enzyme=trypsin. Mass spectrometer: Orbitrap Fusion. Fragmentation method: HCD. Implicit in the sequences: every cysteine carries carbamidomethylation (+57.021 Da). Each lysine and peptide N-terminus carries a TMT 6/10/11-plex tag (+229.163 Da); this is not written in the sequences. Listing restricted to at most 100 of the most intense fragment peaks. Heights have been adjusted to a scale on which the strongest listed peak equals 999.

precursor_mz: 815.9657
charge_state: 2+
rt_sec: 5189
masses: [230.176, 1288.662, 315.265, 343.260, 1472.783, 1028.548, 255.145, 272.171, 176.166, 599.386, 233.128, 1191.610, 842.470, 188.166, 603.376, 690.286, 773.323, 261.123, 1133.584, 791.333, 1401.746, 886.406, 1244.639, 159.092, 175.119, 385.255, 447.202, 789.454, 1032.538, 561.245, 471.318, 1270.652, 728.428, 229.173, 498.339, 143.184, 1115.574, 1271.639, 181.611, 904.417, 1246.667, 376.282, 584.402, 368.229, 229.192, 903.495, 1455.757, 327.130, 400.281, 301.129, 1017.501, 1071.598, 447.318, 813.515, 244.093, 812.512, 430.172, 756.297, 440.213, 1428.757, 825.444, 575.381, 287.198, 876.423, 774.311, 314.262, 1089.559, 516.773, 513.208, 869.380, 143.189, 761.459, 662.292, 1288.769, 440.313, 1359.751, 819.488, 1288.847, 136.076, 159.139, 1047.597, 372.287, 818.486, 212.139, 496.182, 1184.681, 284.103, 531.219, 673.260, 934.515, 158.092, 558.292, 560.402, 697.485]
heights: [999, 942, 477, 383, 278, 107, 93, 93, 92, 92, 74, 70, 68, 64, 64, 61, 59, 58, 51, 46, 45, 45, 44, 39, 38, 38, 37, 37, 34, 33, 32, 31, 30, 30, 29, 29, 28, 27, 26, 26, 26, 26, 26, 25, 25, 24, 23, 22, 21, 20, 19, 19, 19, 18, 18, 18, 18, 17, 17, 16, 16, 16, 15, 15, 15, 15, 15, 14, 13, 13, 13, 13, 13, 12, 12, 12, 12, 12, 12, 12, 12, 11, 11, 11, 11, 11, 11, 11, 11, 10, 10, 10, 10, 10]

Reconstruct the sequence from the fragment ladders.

The precursor at m/z 815.9657, charge 2+, has a neutral mass of 1629.917 Da.

From the C-terminus, the y series, with water plus one proton (19.018) as its origin:
y1 175.119: +156.101 = R
y2 272.171: +97.052 = P
y3 385.255: +113.084 = L/I
y4 498.339: +113.084 = L/I
y5 599.386: +101.047 = T
y6 728.428: +129.042 = E
y7 842.470: +114.042 = N
y8 1028.548: +186.078 = W
y9 1191.610: +163.062 = Y
y10 1288.662: +97.052 = P
The last y ion falls 342.26 short of MH+, which corresponds to L/I with the terminal +229.16

b ladder, starting at 1.007 for a proton, read from the N-terminus:
b1 343.260: +342.253 = L/I with the terminal +229.16
b2 440.313: +97.053 = P
b3 603.376: +163.063 = Y
b4 789.454: +186.078 = W
b5 903.495: +114.041 = N
b6 1032.538: +129.043 = E
b7 1133.584: +101.046 = T
b8 1246.667: +113.083 = L/I
b9 1359.751: +113.084 = L/I
End of the b ladder to MH+ - H2O: 253.16 = a gap that fits P + R (order open)

The peptide assignment is IPYWNETILPR, for which the calculated mass is 1629.908 Da. Caveat: nothing in these steps tells L from I.

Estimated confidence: 0.99
Peak annotations:
mz,ion
136.076,immonium Y
158.092,y1-NH3
159.092,immonium W
175.119,y1
233.128,PY-CO internal
244.093,NE internal
255.145,y2-NH3
261.123,PY internal
272.171,y2
301.129,WN internal
343.260,b1
368.229,y3-NH3
385.255,y3
430.172,WNE internal
440.313,b2
447.202,PYW internal
498.339,y4
531.219,WNET internal
561.245,PYWN internal
575.381,a3
599.386,y5
603.376,b3
690.286,PYWNE internal
728.428,y6
761.459,a4
789.454,b4
791.333,PYWNET internal
825.444,y7-NH3
842.470,y7
903.495,b5
1028.548,y8
1032.538,b6
1115.574,b7-H2O
1133.584,b7
1191.610,y9
1246.667,b8
1270.652,y10-H2O
1271.639,y10-NH3
1288.662,y10
1359.751,b9